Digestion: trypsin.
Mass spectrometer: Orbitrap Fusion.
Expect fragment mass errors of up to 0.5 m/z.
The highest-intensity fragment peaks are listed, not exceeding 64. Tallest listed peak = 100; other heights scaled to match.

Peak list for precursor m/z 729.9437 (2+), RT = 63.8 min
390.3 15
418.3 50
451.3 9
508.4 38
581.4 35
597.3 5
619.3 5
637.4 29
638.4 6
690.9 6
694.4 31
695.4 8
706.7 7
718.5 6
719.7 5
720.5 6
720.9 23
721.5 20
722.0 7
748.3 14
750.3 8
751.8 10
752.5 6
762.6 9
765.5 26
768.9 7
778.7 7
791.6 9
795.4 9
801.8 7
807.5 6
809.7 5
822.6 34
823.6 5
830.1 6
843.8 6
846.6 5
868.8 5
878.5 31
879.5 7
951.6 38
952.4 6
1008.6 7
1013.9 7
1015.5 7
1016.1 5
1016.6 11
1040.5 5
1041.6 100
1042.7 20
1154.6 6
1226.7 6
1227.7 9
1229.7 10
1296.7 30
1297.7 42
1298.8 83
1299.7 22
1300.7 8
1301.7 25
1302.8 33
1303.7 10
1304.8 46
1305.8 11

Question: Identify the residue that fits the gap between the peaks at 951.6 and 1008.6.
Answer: The match is glycine (G): gap 57.0, residue mass 57.0.

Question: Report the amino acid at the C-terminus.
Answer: Lysine, symbol K.

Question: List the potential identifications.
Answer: (+304.21)-IYLQEGK(+304.21) (0.99)

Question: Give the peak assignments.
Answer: 390.3 (a1+), 418.3 (b1+), 451.3 (y1+), 508.4 (y2+), 581.4 (b2+), 619.3 (y3-H2O+), 637.4 (y3+), 638.4 (y3+ isotope), 694.4 (b3+), 695.4 (b3+ isotope), 720.9 (p-H2O++), 765.5 (y4+), 822.6 (b4+), 823.6 (b4+ isotope), 878.5 (y5+), 879.5 (y5+ isotope), 951.6 (b5+), 952.4 (b5+ isotope), 1008.6 (b6+), 1041.6 (y6+), 1042.7 (y6+ isotope)

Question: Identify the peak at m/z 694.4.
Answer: The signal at m/z 694.4 corresponds to b3+, namely the first 3 residues (IYL), charge 1+.

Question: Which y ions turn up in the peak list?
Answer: y1, y2, y3, y4, y5 and y6.